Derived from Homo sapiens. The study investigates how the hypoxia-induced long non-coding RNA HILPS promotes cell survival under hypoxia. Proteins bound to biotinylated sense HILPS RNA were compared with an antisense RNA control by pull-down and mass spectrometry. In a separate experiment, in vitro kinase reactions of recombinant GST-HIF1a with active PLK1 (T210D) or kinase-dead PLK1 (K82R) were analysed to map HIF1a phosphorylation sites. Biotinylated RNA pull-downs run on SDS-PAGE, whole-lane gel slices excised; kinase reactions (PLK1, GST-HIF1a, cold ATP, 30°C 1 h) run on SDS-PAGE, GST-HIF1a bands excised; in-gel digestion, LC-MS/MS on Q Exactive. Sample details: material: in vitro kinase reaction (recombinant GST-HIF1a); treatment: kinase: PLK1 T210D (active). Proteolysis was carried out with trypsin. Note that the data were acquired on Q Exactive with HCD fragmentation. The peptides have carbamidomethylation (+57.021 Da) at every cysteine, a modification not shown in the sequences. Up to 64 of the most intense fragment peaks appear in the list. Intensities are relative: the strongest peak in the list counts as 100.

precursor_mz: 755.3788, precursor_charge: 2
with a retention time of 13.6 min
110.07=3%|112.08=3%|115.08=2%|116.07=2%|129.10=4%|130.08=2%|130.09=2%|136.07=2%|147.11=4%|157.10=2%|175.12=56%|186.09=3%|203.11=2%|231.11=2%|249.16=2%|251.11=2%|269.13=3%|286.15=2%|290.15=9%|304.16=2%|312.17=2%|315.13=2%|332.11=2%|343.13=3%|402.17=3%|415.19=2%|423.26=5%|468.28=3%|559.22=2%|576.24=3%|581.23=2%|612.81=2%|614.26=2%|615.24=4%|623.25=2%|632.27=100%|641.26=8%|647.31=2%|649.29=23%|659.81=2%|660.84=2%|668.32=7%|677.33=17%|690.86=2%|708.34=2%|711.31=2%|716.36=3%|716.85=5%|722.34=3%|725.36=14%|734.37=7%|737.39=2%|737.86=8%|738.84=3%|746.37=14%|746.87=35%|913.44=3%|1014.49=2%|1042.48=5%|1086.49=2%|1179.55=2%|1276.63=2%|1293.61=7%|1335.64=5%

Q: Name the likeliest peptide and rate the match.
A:
- EREQQIEEHRR: 99%

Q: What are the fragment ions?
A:
mz,ion
110.07,H immonium
175.12,y1
269.13,b2-NH3
286.15,b2
415.19,b3
468.28,y3
612.81,y9++
659.81,b10-NH3++
668.32,b10++
690.86,y10++
708.34,y5-H2O
746.37,parent-H2O++
746.87,parent-NH3++
913.44,b7
1042.48,b8
1179.55,b9
1335.64,b10

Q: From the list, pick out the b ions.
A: b2, b3, b7, b8, b9 and b10.

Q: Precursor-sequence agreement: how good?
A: The deviation from the calculated m/z of 755.3795 is -0.9 ppm.

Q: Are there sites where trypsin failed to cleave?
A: The peptide has 2, after R2 and R10.